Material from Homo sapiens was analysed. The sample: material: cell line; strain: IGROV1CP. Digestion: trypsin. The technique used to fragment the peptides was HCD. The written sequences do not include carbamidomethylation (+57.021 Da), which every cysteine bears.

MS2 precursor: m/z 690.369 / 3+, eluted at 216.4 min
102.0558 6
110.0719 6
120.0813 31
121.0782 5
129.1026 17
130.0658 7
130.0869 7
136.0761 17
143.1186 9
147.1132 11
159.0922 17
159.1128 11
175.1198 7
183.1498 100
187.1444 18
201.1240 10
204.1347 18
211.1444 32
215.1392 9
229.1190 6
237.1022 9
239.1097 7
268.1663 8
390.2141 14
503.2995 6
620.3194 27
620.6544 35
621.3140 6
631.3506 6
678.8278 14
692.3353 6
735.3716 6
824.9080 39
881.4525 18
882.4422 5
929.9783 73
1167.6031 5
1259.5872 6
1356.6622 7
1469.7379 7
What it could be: {"PLPLGVENDRVFNDLWGK": 0.90}
Molecular formula: C95H145N25O27
Backbone bonds with an ion: 7 of 17
Observed mass: 2068.085 Da
Fragment ions: [(102.0558, "immonium E"), (120.0813, "immonium F"), (129.1026, "y1-H2O"), (130.0869, "y1-NH3"), (147.1132, "y1"), (159.0922, "immonium W"), (183.1498, "a2"), (201.1240, "VE-CO internal"), (204.1347, "y2"), (211.1444, "b2"), (229.1190, "VE internal"), (268.1663, "PLG internal"), (390.2141, "y3"), (503.2995, "y4"), (620.3194, "y16+++"), (620.6544, "y16+++ iso1"), (824.9080, "y14++"), (881.4525, "y15++"), (929.9783, "y16++")]